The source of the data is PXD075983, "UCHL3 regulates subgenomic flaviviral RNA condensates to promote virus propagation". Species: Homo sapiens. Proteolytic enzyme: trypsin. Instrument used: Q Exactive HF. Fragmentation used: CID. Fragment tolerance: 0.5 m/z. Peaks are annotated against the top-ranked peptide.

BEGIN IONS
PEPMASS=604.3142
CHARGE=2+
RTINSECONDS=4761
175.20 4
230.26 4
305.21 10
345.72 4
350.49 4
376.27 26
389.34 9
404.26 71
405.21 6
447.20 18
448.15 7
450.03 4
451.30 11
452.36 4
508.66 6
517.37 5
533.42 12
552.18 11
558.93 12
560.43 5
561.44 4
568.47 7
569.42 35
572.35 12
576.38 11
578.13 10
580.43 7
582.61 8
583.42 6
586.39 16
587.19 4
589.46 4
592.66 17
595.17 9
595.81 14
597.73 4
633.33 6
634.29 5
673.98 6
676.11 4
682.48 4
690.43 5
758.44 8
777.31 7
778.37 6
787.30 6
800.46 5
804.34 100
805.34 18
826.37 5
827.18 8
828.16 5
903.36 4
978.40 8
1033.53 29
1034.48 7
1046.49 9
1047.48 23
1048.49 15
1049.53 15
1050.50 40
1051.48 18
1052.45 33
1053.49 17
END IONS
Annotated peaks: {"175.20": "y1 +R", "450.03": "y3 +C(cam)D", "804.34": "y6 +PAW", "404.26": "b1 +(tmtpro)-V", "572.35": "b3 +PA", "758.44": "b4 +W", "1033.53": "b6 +C(cam)D", "787.30": "y6-NH3", "376.27": "a1", "595.17": "p-H2O++", "405.21": "b1 iso1", "805.34": "y6 iso1", "1034.48": "b6 iso1"}
Putative peptide: (tmtpro)-VPAWC(cam)DR (65%)